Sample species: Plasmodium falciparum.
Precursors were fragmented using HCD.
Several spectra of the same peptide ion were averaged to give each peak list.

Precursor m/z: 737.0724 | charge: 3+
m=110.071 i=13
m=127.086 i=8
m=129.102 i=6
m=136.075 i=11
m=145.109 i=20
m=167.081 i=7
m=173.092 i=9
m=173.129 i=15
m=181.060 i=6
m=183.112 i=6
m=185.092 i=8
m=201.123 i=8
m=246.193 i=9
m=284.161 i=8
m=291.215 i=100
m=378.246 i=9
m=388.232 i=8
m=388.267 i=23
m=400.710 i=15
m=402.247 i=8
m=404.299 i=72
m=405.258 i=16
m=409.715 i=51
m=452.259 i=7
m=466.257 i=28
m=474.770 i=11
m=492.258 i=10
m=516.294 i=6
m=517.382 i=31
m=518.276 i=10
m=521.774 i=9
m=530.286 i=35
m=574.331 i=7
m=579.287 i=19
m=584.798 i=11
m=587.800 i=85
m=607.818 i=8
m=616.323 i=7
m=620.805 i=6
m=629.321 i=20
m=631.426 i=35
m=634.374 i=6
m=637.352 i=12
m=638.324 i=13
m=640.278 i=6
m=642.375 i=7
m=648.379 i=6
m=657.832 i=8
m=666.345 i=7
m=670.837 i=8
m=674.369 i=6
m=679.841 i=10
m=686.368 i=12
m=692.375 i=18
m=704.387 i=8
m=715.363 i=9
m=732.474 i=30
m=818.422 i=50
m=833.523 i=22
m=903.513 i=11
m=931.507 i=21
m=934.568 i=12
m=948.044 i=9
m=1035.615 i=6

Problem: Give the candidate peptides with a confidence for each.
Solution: (itraq4)-RASGTSNLQDTTTTNLIK(itraq4)
Confidence: 0.99

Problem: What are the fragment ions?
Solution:
mz,ion
291.215,y1
404.299,y2
517.382,y3
631.426,y4
732.474,y5
833.523,y6
934.568,y7
1035.615,y8
704.387,b6
818.422,b7
409.715,b7²⁺
931.507,b8
466.257,b8²⁺
530.286,b9²⁺
587.800,b10²⁺
638.324,b11²⁺
686.368,b6-H2O
400.710,b7-H2O²⁺
521.774,b9-NH3²⁺
579.287,b10-NH3²⁺
629.321,b11-H2O²⁺
679.841,b12-H2O²⁺
903.513,a8
145.109,whole tag

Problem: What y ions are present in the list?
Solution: y1, y2, y3, y4, y5, y6, y7 and y8.

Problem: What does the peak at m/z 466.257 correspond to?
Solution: m/z 466.257 is assigned as b8²⁺, that is, the first 8 residues (RASGTSNL), charge 2+.

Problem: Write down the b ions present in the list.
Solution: b6, b7, b8, b9, b10 and b11.